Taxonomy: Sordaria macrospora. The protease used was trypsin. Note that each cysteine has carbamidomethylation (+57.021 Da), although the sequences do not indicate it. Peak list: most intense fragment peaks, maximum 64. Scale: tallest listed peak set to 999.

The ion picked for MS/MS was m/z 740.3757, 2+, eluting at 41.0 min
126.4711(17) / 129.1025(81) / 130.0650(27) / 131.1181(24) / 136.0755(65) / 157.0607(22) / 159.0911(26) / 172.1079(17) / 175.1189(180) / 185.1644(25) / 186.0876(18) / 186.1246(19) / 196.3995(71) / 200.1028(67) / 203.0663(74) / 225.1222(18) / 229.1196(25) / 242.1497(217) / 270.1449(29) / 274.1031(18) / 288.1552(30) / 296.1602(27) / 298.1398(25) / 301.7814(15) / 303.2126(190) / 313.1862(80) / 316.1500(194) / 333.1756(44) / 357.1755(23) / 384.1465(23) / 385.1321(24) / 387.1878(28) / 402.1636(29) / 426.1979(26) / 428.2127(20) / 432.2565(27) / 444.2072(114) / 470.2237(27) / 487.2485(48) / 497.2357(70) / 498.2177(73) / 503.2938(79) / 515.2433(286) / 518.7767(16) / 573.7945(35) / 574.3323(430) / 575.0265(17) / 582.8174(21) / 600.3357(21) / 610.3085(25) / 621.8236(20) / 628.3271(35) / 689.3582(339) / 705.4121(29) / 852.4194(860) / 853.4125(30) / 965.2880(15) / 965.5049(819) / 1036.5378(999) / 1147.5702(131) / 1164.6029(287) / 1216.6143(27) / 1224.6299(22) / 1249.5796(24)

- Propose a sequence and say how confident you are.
  SDIQALYDAAEKR (confidence 0.99)

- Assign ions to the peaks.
  immonium Y 136.08 | internal QA-CO 172.11 | y1 175.12 | internal QA 200.10 | b2 203.07 | internal DI 229.12 | internal IQ 242.15 | a3 288.16 | b3-H2O 298.14 | y2 303.21 | internal IQA 313.19 | b3 316.15 | internal DIQ 357.18 | b4-H2O 426.20 | internal DIQA 428.21 | y3 432.26 | b4 444.21 | a5 487.25 | b5-H2O 497.24 | b5-NH3 498.22 | y4 503.29 | b5 515.24 | y9²⁺ 518.78 | y10-H2O²⁺ 573.79 | y5 574.33 | a6 600.34 | b6 628.33 | y6 689.36 | y7 852.42 | y8 965.50 | y9 1036.54 | y10-NH3 1147.57 | y10 1164.60